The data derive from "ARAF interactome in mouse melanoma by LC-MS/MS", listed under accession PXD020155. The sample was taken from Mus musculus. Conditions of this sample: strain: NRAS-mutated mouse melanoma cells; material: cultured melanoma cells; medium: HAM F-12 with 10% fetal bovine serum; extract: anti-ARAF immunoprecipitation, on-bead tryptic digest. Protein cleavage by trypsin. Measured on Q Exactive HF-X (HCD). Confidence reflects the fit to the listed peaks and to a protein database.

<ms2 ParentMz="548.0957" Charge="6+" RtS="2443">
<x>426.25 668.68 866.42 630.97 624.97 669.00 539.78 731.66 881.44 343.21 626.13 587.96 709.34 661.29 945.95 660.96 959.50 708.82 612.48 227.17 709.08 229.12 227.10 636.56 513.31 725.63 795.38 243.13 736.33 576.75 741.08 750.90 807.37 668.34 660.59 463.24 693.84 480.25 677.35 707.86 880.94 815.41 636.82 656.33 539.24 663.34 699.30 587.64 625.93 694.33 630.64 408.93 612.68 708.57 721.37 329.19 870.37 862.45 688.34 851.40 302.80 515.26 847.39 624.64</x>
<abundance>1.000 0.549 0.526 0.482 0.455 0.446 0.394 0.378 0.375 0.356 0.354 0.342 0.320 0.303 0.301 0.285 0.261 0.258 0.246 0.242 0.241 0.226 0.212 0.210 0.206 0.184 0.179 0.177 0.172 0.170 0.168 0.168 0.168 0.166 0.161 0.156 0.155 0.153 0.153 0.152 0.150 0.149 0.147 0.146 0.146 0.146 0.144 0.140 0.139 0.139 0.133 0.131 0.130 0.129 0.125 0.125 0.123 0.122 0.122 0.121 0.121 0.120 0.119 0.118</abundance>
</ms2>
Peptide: ILPESFFKEPDSGSHSRQSSTDSSGGHPGPR
Confidence: 90%
Molecular formula: C139H211N43O50 | Monoisotopic mass: 3282.5290 Da | Matched intensity: 17% | Cleavages seen: 8 of 30 | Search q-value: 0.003 | Precursor neutral mass: 3282.531 Da | Order not shown by the fragments: P3-E9, S12-D22, G25-H27, G29-R31
Ion assignments: 227.17 (b2) | 329.19 (y3) | 426.25 (y4) | 660.96 (y20^3) | 677.35 (y7) | 699.30 (y21^3) | 731.66 (y22^3) | 851.40 (y9)